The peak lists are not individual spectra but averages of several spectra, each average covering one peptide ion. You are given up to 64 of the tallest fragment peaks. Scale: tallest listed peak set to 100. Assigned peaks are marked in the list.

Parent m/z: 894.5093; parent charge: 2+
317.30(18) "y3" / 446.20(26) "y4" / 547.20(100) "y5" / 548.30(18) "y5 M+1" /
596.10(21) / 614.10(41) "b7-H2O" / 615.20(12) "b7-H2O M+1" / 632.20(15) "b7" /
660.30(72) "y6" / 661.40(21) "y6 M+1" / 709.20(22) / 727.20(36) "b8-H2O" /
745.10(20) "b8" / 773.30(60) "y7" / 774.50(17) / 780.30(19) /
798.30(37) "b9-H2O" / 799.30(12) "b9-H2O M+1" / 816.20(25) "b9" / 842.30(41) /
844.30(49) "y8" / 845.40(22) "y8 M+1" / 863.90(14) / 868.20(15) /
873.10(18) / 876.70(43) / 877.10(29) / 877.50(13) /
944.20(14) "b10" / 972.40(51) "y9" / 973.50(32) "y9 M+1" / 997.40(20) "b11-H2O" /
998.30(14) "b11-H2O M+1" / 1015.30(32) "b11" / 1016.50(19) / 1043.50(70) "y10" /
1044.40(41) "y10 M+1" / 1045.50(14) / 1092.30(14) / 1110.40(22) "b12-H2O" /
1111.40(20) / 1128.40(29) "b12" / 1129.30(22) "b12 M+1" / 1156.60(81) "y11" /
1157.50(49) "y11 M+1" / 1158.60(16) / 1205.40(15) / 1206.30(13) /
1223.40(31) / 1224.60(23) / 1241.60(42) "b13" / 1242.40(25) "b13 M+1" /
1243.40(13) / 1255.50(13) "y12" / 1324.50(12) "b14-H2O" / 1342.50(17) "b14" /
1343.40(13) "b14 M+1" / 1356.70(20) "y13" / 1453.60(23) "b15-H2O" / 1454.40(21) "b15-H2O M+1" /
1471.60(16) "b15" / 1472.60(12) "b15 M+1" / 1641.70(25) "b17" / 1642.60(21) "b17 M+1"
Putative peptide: GTTTATVLAQAIITEGLK (0.99)
PTMs: none
Formula: C78H138N20O27
Calculated monoisotopic mass: 1787.0040 Da
Organism: Escherichia coli
Order taken from the database: G1-A5, G16-L17

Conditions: Sample organism: Escherichia coli. Fragmentation mode: CID. Fragment tolerance: 0.5 m/z.